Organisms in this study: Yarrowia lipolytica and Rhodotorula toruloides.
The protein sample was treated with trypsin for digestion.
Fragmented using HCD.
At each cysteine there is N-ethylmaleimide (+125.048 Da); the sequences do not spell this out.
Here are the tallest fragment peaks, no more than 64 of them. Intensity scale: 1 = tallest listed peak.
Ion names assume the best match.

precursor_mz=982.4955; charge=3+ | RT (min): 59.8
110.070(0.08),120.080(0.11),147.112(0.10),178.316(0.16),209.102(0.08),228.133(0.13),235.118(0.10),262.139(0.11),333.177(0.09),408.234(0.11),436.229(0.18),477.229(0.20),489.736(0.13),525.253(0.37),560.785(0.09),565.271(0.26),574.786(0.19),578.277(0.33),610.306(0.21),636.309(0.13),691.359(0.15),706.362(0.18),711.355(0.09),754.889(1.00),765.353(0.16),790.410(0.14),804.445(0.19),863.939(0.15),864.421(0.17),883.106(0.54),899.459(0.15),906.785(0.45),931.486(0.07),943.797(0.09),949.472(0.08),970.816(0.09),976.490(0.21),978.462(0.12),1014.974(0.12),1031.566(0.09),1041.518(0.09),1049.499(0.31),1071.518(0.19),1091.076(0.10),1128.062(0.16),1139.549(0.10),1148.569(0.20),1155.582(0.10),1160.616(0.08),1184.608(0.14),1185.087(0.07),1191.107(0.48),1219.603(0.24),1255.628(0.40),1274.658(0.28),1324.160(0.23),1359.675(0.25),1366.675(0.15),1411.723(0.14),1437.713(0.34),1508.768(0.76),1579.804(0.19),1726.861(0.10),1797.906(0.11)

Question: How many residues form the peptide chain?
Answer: 28 residues in total.

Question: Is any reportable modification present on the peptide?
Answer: No, there is none to report.

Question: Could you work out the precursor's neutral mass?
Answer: 2944.465 Da; that is (m/z − 1.00728) times 3.

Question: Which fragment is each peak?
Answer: 110.070 [immonium H], 120.080 [immonium F], 147.112 [y1+], 209.102 [int(AH)], 228.133 [b2+], 235.118 [int(PH)], 262.139 [y2+], 333.177 [y3+], 408.234 [a4+], 436.229 [b4+], 477.229 [y5+], 489.736 [b9++], 525.253 [b10++], 565.271 [b5+], 574.786 [b11++], 578.277 [y6+], 610.306 [b12++], 636.309 [b6+], 691.359 [y7+], 706.362 [y13++], 754.889 [y14++], 765.353 [b7+], 790.410 [y15++], 804.445 [y8+], 863.939 [y16++], 864.421 [b8+], 883.106 [y25+++], 899.459 [y17++], 906.785 [y26+++], 949.472 [y27+++], 976.490 [p-H2O+++], 978.462 [b9+], 1014.974 [b19++], 1031.566 [y10+], 1049.499 [b10+], 1071.518 [b20++], 1091.076 [y21++], 1128.062 [b21++], 1148.569 [b11+], 1155.582 [y22++], 1160.616 [y11+], 1184.608 [b22++], 1191.107 [y23++], 1219.603 [b12+], 1255.628 [y24++], 1274.658 [y12+], 1324.160 [y25++], 1359.675 [y26++], 1366.675 [b13+], 1411.723 [y13+], 1437.713 [b14+], 1508.768 [y14+], 1579.804 [y15+], 1726.861 [y16+], 1797.906 [y17+]

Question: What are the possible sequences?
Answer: VQAHEAEVNAVAFAPHNENILITGSADK, probability 99%